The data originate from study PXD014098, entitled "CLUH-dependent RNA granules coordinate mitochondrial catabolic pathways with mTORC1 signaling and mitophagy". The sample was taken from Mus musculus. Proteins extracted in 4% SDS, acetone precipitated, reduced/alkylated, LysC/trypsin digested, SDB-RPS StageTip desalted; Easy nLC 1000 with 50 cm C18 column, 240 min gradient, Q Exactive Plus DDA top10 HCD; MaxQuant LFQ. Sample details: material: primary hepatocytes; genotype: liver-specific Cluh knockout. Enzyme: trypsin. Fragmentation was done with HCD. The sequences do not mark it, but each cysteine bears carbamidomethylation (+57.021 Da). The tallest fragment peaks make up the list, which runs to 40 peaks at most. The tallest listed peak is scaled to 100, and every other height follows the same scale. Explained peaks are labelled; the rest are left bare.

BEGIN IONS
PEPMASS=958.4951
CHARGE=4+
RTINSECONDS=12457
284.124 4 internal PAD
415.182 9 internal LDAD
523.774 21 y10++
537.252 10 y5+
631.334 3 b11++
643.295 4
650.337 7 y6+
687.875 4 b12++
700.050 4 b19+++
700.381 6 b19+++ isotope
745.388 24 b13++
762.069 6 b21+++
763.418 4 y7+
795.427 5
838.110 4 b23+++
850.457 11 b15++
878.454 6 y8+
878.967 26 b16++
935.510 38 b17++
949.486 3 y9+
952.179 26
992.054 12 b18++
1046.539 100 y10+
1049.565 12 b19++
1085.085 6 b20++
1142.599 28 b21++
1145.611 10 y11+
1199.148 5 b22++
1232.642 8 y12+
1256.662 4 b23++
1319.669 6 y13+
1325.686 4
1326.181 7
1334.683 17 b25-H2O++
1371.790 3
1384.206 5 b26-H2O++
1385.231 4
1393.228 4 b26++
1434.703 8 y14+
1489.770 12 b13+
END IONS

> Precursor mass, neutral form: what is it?
The expression (m/z − 1.00728) × 4 evaluates to 3829.951 Da.

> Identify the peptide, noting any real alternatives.
AYQIRGHHVAQLDPLGILDADLDSSVPADIISSTDK (confident, 99%)

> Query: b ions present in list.
b11, b12, b13, b15, b16, b17, b18, b19, b20, b21, b22, b23 and b26.

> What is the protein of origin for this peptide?
2-oxoglutarate dehydrogenase complex component E1 (Ogdh, Q60597), residues 136 to 171.